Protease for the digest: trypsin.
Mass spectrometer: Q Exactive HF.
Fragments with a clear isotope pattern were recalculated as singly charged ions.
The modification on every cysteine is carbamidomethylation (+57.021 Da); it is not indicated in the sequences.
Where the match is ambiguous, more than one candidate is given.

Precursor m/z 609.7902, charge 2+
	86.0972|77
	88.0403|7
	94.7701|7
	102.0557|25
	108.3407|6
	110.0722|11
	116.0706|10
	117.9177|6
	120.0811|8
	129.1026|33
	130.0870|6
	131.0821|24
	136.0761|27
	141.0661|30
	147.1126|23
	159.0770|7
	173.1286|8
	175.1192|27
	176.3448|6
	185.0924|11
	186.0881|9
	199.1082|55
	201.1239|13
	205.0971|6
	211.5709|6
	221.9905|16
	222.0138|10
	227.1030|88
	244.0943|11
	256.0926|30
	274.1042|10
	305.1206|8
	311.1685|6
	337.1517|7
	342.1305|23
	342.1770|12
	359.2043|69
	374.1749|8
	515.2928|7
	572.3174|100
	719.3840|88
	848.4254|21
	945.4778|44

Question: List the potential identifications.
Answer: ASDPEFGGVPSR - 99%

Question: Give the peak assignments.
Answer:
ion	m/z
immonium D	88.0403
immonium E	102.0557
immonium F	120.0811
a(2)	131.0821
b(2)-H2O	141.0661
b(2)	159.0770
y(1)	175.1192
int(PS)	185.0924
int(PE-CO)	199.1082
int(FG)	205.0971
int(PE)	227.1030
b(3)-H2O	256.0926
b(3)	274.1042
int(DPE)	342.1305
y(3)-NH3	342.1770
y(3)	359.2043
y(5)	515.2928
y(6)	572.3174
y(7)	719.3840
y(8)	848.4254
y(9)	945.4778

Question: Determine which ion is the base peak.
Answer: That peak, m/z 572.3174, is y(6): the last 6 residues (GGVPSR), charge 1+.

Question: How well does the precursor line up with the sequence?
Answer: Calculation gives m/z 609.7911, hence an error of -1.5 ppm.

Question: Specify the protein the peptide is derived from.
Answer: Amino acid permease/ SLC12A domain-containing protein (SMACR_09625, A0A8S8ZFP5), residues 8 to 19.

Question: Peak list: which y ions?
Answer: y1, y3, y5, y6, y7, y8 and y9.